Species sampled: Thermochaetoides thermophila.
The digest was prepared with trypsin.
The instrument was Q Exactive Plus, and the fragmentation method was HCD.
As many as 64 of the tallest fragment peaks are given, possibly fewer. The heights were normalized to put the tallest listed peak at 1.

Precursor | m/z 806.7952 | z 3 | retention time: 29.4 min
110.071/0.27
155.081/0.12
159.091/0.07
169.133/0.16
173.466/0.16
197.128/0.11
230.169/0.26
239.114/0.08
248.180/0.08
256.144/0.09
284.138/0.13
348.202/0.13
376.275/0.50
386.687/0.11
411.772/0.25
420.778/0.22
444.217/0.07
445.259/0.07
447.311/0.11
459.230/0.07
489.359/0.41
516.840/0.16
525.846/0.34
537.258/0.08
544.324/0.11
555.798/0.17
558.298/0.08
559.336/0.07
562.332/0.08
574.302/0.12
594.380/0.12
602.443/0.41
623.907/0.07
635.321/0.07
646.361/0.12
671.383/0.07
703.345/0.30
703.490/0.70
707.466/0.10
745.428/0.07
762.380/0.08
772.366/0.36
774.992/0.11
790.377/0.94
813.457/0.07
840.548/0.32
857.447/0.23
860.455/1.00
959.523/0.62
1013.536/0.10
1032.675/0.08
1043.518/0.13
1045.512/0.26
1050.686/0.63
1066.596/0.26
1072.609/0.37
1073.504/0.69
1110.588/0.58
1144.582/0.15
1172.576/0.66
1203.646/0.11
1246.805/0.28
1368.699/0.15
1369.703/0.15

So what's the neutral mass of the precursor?
In daltons, 2417.364, from (m/z − 1.00728) × 3.

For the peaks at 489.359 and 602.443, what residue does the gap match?
gap=113.084; residue=leucine or isoleucine (L/I); residue mass=113.084

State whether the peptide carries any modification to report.
Yes - a TMT 6/10/11-plex tag on the N-terminus and a TMT 6/10/11-plex tag on K17.

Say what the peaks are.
{"376.275": "y1 +K[TMT6plex]", "489.359": "y2 +I", "602.443": "y3 +L", "703.490": "y4 +T", "840.548": "y5 +H", "420.778": "y5 2+", "1050.686": "y7 +PL", "525.846": "y7 2+", "1246.805": "y9 +PV", "623.907": "y9 2+", "445.259": "b2 +[TMT6plex]-SQ", "574.302": "b3 +E", "703.345": "b4 +E", "790.377": "b5 +S", "1073.504": "b7 +PW", "1172.576": "b8 +V", "1368.699": "b10 +PV", "411.772": "y5-H2O 2+", "1032.675": "y7-H2O", "516.840": "y7-H2O 2+", "772.366": "b5-H2O", "1013.536": "b16-NH3 2+", "762.380": "a5", "1045.512": "a7", "1144.582": "a8", "169.133": "internal VP-CO", "197.128": "internal VP", "239.114": "internal HT", "256.144": "internal PW-CO", "284.138": "internal PW", "348.202": "internal PLH", "544.324": "internal PVPLH", "562.332": "internal PLHTL", "110.071": "H immonium", "159.091": "W immonium", "230.169": "intact tag", "1369.703": "b10 M+1"}

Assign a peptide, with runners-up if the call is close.
1. [TMT6plex]-SQEESPWVPVPLHTLIK[TMT6plex] | 99%

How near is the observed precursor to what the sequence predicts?
The computed m/z is 806.7981; the error is therefore -3.6 ppm.

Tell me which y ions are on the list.
y1, y2, y3, y4, y5, y7 and y9.

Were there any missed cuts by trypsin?
None present.